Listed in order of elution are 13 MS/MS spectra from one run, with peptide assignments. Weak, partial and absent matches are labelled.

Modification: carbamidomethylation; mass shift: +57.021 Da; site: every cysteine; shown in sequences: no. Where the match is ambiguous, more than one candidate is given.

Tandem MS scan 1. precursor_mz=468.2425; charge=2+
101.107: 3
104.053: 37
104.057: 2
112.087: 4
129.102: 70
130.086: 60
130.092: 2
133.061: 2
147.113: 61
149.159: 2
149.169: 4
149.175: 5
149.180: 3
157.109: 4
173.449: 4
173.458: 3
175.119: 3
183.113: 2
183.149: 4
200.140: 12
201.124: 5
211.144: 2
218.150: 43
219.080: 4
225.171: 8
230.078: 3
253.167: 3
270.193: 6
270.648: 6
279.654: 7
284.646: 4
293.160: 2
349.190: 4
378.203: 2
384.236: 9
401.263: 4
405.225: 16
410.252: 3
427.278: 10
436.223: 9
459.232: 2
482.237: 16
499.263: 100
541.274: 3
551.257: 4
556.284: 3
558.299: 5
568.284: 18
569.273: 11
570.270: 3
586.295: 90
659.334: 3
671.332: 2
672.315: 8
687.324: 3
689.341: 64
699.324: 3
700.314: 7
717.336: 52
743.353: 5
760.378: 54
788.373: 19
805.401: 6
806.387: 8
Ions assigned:
101.107: immonium K
104.053: immonium M
112.087: immonium R-NH3
129.102: y1-H2O+
130.086: y1-NH3+
147.113: y1+
200.140: y2-H2O+
201.124: y2-NH3+
218.150: y2+
219.080: internal SM
230.078: internal ND
253.167: b2-NH3+
270.193: b2+
284.646: b5-H2O++
349.190: y3+
384.236: b3+
436.223: y4+
459.232: p-NH3++
482.237: b4-NH3+
499.263: b4+
558.299: a5+
568.284: b5-H2O+
569.273: b5-NH3+
586.295: b5+
689.341: a6+
699.324: b6-H2O+
700.314: b6-NH3+
717.336: b6+
760.378: a7+
788.373: b7+
Possible identities:
  RINDSMAK via the M+1 peak: 0.99
Calculated monoisotopic mass: 933.4702 Da | Protein: Nucleotide sugar dehydrogenase (wbtE, D5RFH2) | Position in protein: 287-294 | Taxon: Fusobacterium nucleatum | Measured neutral mass: 934.470 Da (M+1 peak) | Order not shown by the fragments: R1-I2

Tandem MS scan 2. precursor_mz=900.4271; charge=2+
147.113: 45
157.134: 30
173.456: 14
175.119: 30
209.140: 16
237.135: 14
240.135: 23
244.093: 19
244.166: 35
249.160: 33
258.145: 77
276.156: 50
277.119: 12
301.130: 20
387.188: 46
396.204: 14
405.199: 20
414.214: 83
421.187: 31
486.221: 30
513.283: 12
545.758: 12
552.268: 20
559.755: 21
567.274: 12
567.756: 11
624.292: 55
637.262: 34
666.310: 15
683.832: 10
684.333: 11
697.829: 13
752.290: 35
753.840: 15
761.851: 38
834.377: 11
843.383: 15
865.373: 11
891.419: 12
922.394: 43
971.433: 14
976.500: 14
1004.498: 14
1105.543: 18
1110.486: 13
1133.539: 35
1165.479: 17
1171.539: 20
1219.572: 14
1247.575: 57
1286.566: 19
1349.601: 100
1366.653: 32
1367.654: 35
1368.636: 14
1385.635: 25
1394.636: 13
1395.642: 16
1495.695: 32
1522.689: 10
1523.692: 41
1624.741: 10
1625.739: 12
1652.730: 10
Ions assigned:
147.113: y1+
209.140: internal HV-CO
237.135: internal HV
244.093: internal EN
249.160: a2+
258.145: y2-H2O+
276.156: y2+
277.119: internal FE
301.130: internal YH
387.188: y3-H2O+
396.204: b3-H2O+
405.199: y3+
414.214: b3+
513.283: b4+
552.268: y4+
567.274: b9++
624.292: b10++
666.310: y5+
697.829: b11++
753.840: b12-NH3++
761.851: y12++
834.377: y13-H2O++
843.383: y13++
891.419: p-NH3++
976.500: a8+
1004.498: b8+
1105.543: a9+
1133.539: b9+
1171.539: y9+
1247.575: b10+
1286.566: y10+
1385.635: y11+
1495.695: a12+
1522.689: y12+
1523.692: b12+
1624.741: a13+
1625.739: a13+ M+1
1652.730: b13+
Possible identities:
  IYHVDRGYENFEEK via the M+1 peak: 0.99
Calculated monoisotopic mass: 1797.8322 Da | Protein: UDP-N-acetylglucosamine 1-carboxyvinyltransferase (murA, Q8RIQ1) | Position in protein: 395-408 | Taxon: Fusobacterium nucleatum | Measured neutral mass: 1798.840 Da (M+1 peak) | Order not shown by the fragments: R6-Y8

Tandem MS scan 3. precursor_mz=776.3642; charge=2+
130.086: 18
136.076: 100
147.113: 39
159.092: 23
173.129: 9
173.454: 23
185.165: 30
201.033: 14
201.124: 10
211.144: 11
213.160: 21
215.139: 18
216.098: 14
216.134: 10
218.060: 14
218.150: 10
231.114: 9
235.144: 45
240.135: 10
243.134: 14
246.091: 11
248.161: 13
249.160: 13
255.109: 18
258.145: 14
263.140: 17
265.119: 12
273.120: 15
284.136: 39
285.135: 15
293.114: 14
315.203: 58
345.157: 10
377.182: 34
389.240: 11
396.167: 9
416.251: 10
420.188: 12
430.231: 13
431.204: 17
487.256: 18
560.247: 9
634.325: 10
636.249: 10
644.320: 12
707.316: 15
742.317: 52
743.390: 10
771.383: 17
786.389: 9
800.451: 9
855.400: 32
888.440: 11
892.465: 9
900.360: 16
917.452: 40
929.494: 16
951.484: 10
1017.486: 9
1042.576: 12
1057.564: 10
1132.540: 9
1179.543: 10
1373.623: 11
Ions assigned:
255.109: b3-H2O+
273.120: b3+
284.136: y3+
420.188: b4+
431.204: y4+
560.247: y5+
707.316: y6+
917.452: y8+
1132.540: y10+
Possible identities:
  GSQFSQPLFEFHGA: 0.99
Calculated monoisotopic mass: 1550.7154 Da | Measured neutral mass: 1550.714 Da | Order not shown by the fragments: G1-Q3, S5-Q6, P7-L8, H12-A14

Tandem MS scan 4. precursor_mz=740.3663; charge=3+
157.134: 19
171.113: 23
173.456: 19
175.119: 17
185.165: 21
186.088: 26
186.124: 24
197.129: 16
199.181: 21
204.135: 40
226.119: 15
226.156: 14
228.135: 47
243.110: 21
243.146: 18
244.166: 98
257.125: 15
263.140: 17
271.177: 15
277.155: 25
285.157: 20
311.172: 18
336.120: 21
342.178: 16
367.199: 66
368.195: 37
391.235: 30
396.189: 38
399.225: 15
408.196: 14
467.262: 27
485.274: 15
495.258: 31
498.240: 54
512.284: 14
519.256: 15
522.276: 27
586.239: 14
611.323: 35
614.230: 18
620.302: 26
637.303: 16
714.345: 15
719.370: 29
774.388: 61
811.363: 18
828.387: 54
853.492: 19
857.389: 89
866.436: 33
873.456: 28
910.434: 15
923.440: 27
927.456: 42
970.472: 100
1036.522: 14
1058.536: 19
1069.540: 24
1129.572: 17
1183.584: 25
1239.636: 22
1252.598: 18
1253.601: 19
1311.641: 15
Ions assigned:
186.124: y2-H2O+
204.135: y2+
226.119: b2-NH3+
243.146: b2+
257.125: internal ANA
285.157: internal NAV
367.199: y3+
408.196: internal YLM
467.262: b4-H2O+
485.274: b4+
498.240: y4+
611.323: y5+
714.345: b6+
774.388: y6+
811.363: b7-NH3+
828.387: b7+
873.456: y7+
910.434: b8-NH3+
927.456: b8+
1058.536: y9+
1129.572: y10+
Possible identities:
  NKLENN(deam)NVYANAVYLMYGK: 0.55
  NKLEN(deam)NNVYANAVYLMYGK: 0.35
  NKLENNN(deam)VYANAVYLMYGK: 0.05
The doubt is over which residue is modified.
Protein: Methyltransferase domain protein (HMPREF0397_0624, D5RBN9) | Position in protein: 382-400 | Taxon: Fusobacterium nucleatum | Measured neutral mass: 2218.077 Da

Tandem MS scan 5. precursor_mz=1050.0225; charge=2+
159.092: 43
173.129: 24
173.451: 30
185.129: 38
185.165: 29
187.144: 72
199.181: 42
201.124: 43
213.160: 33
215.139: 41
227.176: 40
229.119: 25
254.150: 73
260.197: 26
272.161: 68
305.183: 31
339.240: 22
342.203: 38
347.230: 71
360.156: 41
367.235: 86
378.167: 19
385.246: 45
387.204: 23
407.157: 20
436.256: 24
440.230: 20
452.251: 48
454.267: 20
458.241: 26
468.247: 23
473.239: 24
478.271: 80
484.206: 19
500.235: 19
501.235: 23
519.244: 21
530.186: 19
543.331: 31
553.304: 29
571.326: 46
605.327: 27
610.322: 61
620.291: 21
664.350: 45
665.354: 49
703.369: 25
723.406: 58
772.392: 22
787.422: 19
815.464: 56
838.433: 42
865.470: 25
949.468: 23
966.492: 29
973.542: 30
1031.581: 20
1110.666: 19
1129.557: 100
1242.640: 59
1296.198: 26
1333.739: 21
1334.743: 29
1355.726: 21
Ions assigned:
187.144: a2+
215.139: b2+
254.150: b3-H2O+
272.161: b3+
305.183: y3+
342.203: internal DII
407.157: internal YQD
452.251: y4+
473.239: a5+
484.206: b5-NH3+
501.235: b5+
553.304: y5+
610.322: y6+
723.406: y7+
838.433: y8+
949.468: y9-NH3+
966.492: y9+
1129.557: y10+
1242.640: y11+
1355.726: y12+
Possible identities:
  TLGNN(deam)QDIIYQDLGTFGTK: 0.70
  TLGN(deam)NQDIIYQDLGTFGTK: 0.30
The doubt is over which residue is modified.
Protein: peptidylprolyl isomerase (HMPREF0397_0661, D5RBS6) | Position in protein: 371-389 | Taxon: Fusobacterium nucleatum | Measured neutral mass: 2098.030 Da

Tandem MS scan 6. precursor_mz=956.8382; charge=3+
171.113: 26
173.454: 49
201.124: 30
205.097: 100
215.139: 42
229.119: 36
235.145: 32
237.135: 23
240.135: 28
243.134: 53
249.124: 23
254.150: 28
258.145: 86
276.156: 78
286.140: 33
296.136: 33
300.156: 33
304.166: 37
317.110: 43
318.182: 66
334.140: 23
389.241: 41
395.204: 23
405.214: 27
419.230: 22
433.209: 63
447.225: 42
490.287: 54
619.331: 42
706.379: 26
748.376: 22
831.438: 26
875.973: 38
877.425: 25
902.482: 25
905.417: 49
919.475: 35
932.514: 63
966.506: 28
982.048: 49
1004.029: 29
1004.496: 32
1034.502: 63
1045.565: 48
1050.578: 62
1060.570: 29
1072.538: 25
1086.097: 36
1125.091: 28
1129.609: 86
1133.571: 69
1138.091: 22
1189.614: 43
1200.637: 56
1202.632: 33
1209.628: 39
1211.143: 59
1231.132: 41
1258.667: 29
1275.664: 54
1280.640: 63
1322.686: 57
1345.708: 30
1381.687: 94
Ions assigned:
171.113: internal GI
201.124: internal LS
205.097: b2+
215.139: internal TL
237.135: y4-NH3++
243.134: internal IE
258.145: y2-H2O+
276.156: y2+
296.136: internal SAH
300.156: internal GIE
318.182: b3+
389.241: y3+
395.204: internal SAHV
419.230: a4+
447.225: b4+
490.287: y4+
619.331: y5+
748.376: y6+
875.973: y15++
877.425: a8+
905.417: b8+
932.514: y16++
982.048: y17++
1004.029: b18++
1050.578: y18++
1060.570: b19++
1086.097: y19++
1125.091: b20++
1129.609: y20++
1189.614: b21++
1200.637: y10+
1202.632: y21-NH3++
1211.143: y21++
1231.132: b22-H2O++
1275.664: y22++
Possible identities:
  FGIEYSAHVLSAHRVPELLEETLEK via the M+1 peak: 0.99
Calculated monoisotopic mass: 2866.4865 Da | Protein: N5-carboxyaminoimidazole ribonucleotide mutase (purE, D5RA31) | Position in protein: 26-50 | Taxon: Fusobacterium nucleatum | Measured neutral mass: 2867.493 Da (M+1 peak) | Order not shown by the fragments: F1-G2, S11-V15, P16-L18, E24-K25

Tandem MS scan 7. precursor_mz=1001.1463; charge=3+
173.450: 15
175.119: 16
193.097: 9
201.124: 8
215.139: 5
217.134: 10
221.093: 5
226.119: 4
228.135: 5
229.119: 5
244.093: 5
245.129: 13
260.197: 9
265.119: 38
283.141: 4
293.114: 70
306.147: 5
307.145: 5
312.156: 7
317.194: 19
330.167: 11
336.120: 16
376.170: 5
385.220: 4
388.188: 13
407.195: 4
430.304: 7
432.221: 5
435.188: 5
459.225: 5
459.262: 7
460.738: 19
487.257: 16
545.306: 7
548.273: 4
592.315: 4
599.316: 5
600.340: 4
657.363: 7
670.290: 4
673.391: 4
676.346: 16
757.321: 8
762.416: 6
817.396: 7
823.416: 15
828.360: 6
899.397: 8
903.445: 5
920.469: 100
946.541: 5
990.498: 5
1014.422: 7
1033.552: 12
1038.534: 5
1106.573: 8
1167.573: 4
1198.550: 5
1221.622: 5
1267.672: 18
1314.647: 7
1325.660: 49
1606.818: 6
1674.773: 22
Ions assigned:
193.097: a2+
221.093: b2+
260.197: y2+
336.120: b3+
407.195: a4+
435.188: b4+
990.498: y9+
Possible identities:
  GYDVVCGFANDNINKETIDIMAENGIK via the M+1 peak: 0.45
Measured neutral mass: 3000.417 Da (M+1 peak)

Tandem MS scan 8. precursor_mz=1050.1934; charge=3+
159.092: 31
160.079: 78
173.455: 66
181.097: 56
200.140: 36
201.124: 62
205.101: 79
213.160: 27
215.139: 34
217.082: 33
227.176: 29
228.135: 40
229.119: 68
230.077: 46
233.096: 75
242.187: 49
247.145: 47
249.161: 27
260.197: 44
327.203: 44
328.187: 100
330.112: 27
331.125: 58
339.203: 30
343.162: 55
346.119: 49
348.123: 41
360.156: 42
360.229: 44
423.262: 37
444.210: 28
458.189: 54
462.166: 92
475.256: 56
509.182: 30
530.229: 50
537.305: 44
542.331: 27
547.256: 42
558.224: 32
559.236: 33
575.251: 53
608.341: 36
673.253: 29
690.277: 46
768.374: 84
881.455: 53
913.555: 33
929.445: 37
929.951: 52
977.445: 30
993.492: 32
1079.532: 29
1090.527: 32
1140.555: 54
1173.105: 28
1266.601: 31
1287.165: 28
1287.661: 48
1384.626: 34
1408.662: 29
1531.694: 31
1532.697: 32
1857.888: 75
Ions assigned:
205.101: a2+
233.096: b2+
242.187: y2-H2O+
260.197: y2+
327.203: internal KPT
328.187: internal DIV
330.112: b3-H2O+
331.125: internal TDN
343.162: internal DNI
346.119: internal CAN
348.123: b3+
360.229: internal IVF
423.262: y3+
444.210: internal TDNI
458.189: internal DNID
462.166: b4+
475.256: internal DIVF
509.182: internal CANY
537.305: y4+
547.256: a5+
558.224: b5-NH3+
575.251: b5+
608.341: y5+
673.253: b6-NH3+
690.277: b6+
768.374: y6+
881.455: y7+
929.445: y15++
929.951: y15++ M+1
993.492: y16++
1140.555: y9+
1173.105: y19++
1287.165: y21++
1287.661: y21++ M+1
1384.626: y11+
1531.694: y12+
1532.697: y12+ M+1
1857.888: y15+
Possible identities:
  MTDNIDIVFLKPTKFEDCVICANYIK via the M+1 peak: 0.99
Calculated monoisotopic mass: 3146.5491 Da | Protein: Cell division protein SepF (HMPREF0397_0089, D5RA54) | Position in protein: 1-26 | Taxon: Fusobacterium nucleatum | Measured neutral mass: 3147.558 Da (M+1 peak) | Order not shown by the fragments: M1-T2, V8-L10, P12-K14, E16-D17, C18-V19, I25-K26

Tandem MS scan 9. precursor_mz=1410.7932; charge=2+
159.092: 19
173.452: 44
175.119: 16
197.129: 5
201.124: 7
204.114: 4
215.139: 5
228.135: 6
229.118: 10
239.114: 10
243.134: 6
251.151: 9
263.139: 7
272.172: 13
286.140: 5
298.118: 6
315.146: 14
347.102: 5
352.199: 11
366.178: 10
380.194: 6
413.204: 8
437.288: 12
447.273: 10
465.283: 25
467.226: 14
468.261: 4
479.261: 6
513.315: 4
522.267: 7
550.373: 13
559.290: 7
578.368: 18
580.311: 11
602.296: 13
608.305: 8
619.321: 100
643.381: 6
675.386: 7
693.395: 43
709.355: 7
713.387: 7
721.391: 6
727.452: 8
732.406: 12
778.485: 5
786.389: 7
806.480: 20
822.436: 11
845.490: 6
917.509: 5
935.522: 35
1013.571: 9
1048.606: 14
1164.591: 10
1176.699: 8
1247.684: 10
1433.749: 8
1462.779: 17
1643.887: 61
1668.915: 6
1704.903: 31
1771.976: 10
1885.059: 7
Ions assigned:
175.119: y1+
197.129: internal LT-H2O
201.124: internal LD-CO
215.139: internal LT
229.118: internal LD
239.114: internal TH
243.134: internal IE
251.151: internal HL
352.199: internal LTH
366.178: internal HLD
437.288: a4+
447.273: b4-H2O+
465.283: b4+
467.226: internal THLD
479.261: internal HLDI
522.267: y4+
550.373: a5+
578.368: b5+
602.296: y5-NH3+
619.321: y5+
675.386: b6-H2O+
693.395: b6+
732.406: y6+
778.485: a7+
806.480: b7+
845.490: y7+
917.509: b8-H2O+
935.522: b8+
1048.606: b9+
1176.699: b10+
1247.684: y11+
1433.749: y13+
1643.887: y15+
1771.976: y16+
1885.059: y17+
Possible identities:
  ILTHLDIELKPLGEGTMLLIPPSYR via the M+1 peak: 0.99
Calculated monoisotopic mass: 2818.5667 Da | Protein: Phenylalanine--tRNA ligase beta subunit (pheT, Q8RHB5) | Position in protein: 429-453 | Taxon: Fusobacterium nucleatum | Measured neutral mass: 2819.572 Da (M+1 peak) | Order not shown by the fragments: I1-H4, P11-L12, G13-E14, G15-L18, P22-Y24

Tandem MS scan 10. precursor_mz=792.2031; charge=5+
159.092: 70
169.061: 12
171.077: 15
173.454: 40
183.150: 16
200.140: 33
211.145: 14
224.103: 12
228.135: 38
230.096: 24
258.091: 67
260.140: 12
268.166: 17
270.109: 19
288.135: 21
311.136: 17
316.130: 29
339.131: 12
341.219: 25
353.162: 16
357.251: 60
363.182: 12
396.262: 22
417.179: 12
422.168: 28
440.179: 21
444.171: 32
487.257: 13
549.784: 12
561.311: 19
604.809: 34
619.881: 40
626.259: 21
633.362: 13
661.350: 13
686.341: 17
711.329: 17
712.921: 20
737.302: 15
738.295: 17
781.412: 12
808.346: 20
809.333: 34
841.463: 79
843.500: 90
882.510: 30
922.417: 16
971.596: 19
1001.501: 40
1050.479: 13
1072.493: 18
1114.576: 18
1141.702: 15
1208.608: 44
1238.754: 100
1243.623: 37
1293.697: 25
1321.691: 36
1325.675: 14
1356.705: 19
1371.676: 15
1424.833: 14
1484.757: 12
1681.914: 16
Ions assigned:
159.092: immonium W
169.061: b2-H2O+
268.166: internal GIP
270.109: b3-H2O+
357.251: y3+
396.262: internal PGLK
417.179: internal TWE
444.171: internal PCW
487.257: internal PLFE
561.311: y14+++
619.881: y11++
633.362: y5+
711.329: internal PCWPGL
712.921: y12++
841.463: y14++
843.500: y7+
971.596: y8+
1072.493: b18-H2O++
1141.702: y10+
1238.754: y11+
1424.833: y12+
1681.914: y14+
Possible identities:
  EGTSTWEYPEEHRILFEGIPCWPGLKPLFEPLK via the M+1 peak: 0.90
Calculated monoisotopic mass: 3954.9655 Da | Protein: R-phenyllactate dehydratase, medium subunit (fldB, D5RC20) | Position in protein: 261-293 | Taxon: Fusobacterium nucleatum | Measured neutral mass: 3955.979 Da (M+1 peak) | Order not shown by the fragments: E1-I19, P20-C21, G24-L25, P27-L28, F29-E30, P31-K33

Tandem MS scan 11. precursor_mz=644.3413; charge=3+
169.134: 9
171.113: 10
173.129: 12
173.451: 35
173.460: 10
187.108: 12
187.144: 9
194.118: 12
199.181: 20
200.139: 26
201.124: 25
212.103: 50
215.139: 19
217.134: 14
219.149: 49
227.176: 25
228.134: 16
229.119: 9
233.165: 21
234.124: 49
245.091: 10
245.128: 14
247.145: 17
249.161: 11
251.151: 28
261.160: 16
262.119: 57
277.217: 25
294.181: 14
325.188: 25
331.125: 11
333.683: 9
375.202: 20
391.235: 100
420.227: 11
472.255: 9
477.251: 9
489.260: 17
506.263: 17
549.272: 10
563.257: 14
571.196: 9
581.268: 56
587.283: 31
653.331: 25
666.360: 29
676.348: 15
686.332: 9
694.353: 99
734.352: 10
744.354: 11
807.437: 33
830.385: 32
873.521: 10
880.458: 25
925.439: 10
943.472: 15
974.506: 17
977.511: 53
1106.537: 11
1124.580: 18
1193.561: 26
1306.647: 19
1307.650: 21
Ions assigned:
251.151: b2+
294.181: y2+
325.188: internal PNI
331.125: internal N(deam)SQ
375.202: internal NIF
391.235: y3+
472.255: internal IFPN
489.260: y8++
506.263: y4+
563.257: b5-H2O+
581.268: b5+
587.283: internal PNIFD
653.331: y5+
666.360: a6+
676.348: b6-H2O+
694.353: b6+
807.437: b7+
880.458: y7+
977.511: y8+
1124.580: y9+
Possible identities:
  LHN(deam)SQIIFPNIFDPFK: 0.80
  LHNSQ(deam)IIFPNIFDPFK: 0.15
The doubt is over which residue is modified.
Protein: Choline/ethanolamine kinase (HMPREF0397_0551, D5RBG6) | Position in protein: 355-370 | Taxon: Fusobacterium nucleatum | Measured neutral mass: 1930.002 Da

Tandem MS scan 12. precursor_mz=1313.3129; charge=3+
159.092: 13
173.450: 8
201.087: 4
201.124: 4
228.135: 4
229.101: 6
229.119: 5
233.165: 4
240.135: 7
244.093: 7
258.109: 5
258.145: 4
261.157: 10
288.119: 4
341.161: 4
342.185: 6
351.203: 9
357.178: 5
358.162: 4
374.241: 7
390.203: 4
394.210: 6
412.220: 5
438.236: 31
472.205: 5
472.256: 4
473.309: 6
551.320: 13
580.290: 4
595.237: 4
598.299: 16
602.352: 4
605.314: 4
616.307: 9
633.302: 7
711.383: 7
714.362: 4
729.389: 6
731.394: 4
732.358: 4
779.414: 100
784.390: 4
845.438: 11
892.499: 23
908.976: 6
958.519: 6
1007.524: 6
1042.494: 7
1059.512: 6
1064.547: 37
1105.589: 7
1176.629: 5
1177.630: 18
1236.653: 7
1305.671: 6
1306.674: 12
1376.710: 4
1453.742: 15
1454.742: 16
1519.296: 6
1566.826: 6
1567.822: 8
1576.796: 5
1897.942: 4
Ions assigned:
258.109: b2+
261.157: y2+
374.241: y3+
473.309: y4+
602.352: y5+
714.362: y6-NH3+
731.394: y6+
845.438: y7+
958.519: y8+
1105.589: y9+
1176.629: y10+
1177.630: y10+ M+1
1305.671: y11+
1306.674: y11+ M+1
1376.710: y12+
1576.796: y14+
Possible identities:
  QELDGSIVKEDILDEETGEFIAEAEAFINEEVINK via the M+1 peak: 0.90
Calculated monoisotopic mass: 3935.9052 Da | Protein: DNA-directed RNA polymerase subunit beta (rpoB, Q8RHI6) | Position in protein: 248-282 | Taxon: Fusobacterium nucleatum | Measured neutral mass: 3936.917 Da (M+1 peak) | Order not shown by the fragments: Q1-E2, L3-I21, A22-E23, N34-K35

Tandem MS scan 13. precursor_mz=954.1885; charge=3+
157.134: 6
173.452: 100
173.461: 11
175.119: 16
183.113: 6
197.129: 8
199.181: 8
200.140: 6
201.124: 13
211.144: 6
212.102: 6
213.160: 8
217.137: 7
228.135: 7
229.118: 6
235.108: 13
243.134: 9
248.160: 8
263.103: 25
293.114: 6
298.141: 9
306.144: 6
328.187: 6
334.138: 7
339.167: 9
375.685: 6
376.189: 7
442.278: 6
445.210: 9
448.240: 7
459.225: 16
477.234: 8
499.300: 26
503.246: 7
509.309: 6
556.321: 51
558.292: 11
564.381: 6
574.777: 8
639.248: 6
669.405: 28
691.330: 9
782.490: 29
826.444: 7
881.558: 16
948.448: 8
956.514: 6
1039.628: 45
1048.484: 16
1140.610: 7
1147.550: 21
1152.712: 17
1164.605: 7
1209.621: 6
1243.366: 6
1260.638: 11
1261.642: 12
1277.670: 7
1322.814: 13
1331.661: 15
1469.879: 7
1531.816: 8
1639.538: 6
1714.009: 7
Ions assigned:
175.119: y1+
212.102: internal GGP
228.135: internal VGA
306.144: internal TFG
442.278: y4+
499.300: y5+
509.309: internal PLVGAA
556.321: y6+
639.248: b6+
669.405: y7+
782.490: y8+
881.558: y9+
948.448: b9+
1039.628: y11+
1147.550: b12+
1152.712: y12+
1322.814: y14+
1469.879: y15+
Possible identities:
  MGYESAPLVGAAAATFGLISAVLIGGPLGR via the M+1 peak: 0.90
Calculated monoisotopic mass: 2858.5364 Da | Protein: Sodium/glutamate symporter (gltS, Q8RI35) | Position in protein: 161-190 | Taxon: Fusobacterium nucleatum | Measured neutral mass: 2859.544 Da (M+1 peak) | Order not shown by the fragments: M1-A6, P7-V9, G10-A12, A13-T15, G17-L18, S20-A21, P27-G29

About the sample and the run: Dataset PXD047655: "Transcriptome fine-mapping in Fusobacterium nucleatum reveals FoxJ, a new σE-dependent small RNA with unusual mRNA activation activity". The sample was taken from Fusobacterium nucleatum subsp. nucleatum ATCC 23726. Sample details: strain: ATCC 23726; material: cells; genome: NZ_CP028109.1. Protease: trypsin. MS instrument: Orbitrap Fusion | fragmentation: HCD.